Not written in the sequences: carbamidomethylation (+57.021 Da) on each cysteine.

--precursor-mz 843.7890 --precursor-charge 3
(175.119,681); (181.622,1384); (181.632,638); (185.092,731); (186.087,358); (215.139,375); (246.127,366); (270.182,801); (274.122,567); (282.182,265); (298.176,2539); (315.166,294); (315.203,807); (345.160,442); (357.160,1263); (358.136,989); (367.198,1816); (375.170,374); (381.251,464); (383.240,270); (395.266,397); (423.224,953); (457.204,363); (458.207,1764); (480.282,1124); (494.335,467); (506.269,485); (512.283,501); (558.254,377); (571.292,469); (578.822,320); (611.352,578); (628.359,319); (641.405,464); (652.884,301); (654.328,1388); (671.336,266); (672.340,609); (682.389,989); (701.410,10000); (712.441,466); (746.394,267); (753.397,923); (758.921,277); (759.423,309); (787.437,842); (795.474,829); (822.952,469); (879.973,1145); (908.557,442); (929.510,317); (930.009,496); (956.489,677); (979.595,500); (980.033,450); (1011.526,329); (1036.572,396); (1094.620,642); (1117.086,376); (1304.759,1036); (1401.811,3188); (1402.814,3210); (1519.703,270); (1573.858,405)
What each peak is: y3+ +HVK at 383.240, y4+ +E at 512.283, y5+ +V at 611.352, y6+ +A at 682.389, y7+ +L at 795.474, y8+ +L at 908.557, y9+ +A at 979.595, y10+ +D at 1094.620, y12+ +PL at 1304.759, y12++ at 652.884, y13+ +P at 1401.811, y13++ at 701.410, y14++ +D at 758.921, y15+ +G at 1573.858, y15++ at 787.437, y16++ +A at 822.952, y17++ +N at 879.973, y18++ +V at 929.510, y19++ +T at 980.033, y20++ +L at 1036.572, b2+ +[Acetyl]-AA at 185.092, b3+ +L at 298.176, b4+ +C at 458.207, b5+ +L at 571.292, b6+ +T at 672.340, b9+ +VNA at 956.489, b6-H2O+ at 654.328, b7-H2O+ at 753.397, a3+ at 270.182, NA internal at 186.087, LT internal at 215.139, LC-CO internal at 246.127, LC internal at 274.122, TVN internal at 315.166, ALC internal at 345.160, CLT-H2O internal at 357.160, NAGD internal at 358.136, CLT internal at 375.170, DPPL internal at 423.224, y14++ isotope at 759.423, y18++ isotope at 930.009, y13+ isotope at 1402.814
Peptide call: [Acetyl]-AALCLTVNAGDPPLDALLAVEHVK
Confidence: 0.99
PTMs: acetylation on the N-terminus | Calculated monoisotopic mass: 2528.3309 Da | Precursor mass error: +5.7 ppm | Explained intensity: 78% | Cleavages seen: 19 of 23 | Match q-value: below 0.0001 | Protein match: Bifunctional glutamate/proline--tRNA ligase (EPRS1, Q7SIA2) | Residues: 2-25 | Organism: Cricetulus griseus | Order not shown by the fragments: A1-A2, P13-L14, H22-K24

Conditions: Derived from Cricetulus griseus. Sample details: strain: CHO-K1GS (non-antibody producing); material: cell pellet; medium: CD FortiCHO with 4 mM L-glutamine; treatment: cycloheximide before harvest; dose: 100 µg/ml for 5 min; time: 96 h (exponential phase). Digestion protease: trypsin. Fragmentation was carried out by HCD, with Orbitrap Eclipse as the instrument.